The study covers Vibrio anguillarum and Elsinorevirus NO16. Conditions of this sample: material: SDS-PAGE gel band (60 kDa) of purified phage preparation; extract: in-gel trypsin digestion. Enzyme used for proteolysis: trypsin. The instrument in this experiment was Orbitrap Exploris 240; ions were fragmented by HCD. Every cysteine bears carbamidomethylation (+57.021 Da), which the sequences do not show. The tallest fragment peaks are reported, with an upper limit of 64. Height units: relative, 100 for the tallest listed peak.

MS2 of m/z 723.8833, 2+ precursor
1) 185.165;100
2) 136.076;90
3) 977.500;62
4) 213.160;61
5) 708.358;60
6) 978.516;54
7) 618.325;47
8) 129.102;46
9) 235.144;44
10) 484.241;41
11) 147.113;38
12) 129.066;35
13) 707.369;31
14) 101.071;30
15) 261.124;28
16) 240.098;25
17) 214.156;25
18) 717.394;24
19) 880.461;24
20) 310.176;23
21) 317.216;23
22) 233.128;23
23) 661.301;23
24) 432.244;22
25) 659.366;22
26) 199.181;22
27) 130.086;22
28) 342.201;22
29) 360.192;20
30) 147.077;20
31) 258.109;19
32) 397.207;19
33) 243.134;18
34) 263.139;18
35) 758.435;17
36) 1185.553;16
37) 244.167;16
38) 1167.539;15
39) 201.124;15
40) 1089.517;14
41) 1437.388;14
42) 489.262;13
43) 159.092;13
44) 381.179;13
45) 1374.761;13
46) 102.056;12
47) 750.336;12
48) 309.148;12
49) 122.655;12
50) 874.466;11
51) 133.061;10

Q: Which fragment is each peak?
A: 147.11 [y1 +K]; 317.22 [y3 +GL]; 432.24 [y4 +D]; 618.33 [y5 +W]; 717.39 [y6 +V]; 880.46 [y7 +Y]; 977.50 [y8 +P]; 489.26 [y8^2]; 213.16 [b2 +VL]; 342.20 [b3 +E]; 129.10 [y1-18]; 130.09 [y1-17]; 185.17 [a2]; 360.19 [internal-PYV]; 661.30 [internal-PYVWD]; 101.07 [imm Q]; 102.06 [imm E]; 136.08 [imm Y]; 159.09 [imm W]

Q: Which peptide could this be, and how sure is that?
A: VLEQPYVWDGLK, confident

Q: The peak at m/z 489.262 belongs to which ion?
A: The peak at m/z 489.262 is y8^2: the last 8 residues (PYVWDGLK), charge 2+.

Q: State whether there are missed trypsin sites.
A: No site was missed.

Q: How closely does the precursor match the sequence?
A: The calculated m/z equals 723.8850; accordingly, the error equals -2.4 ppm.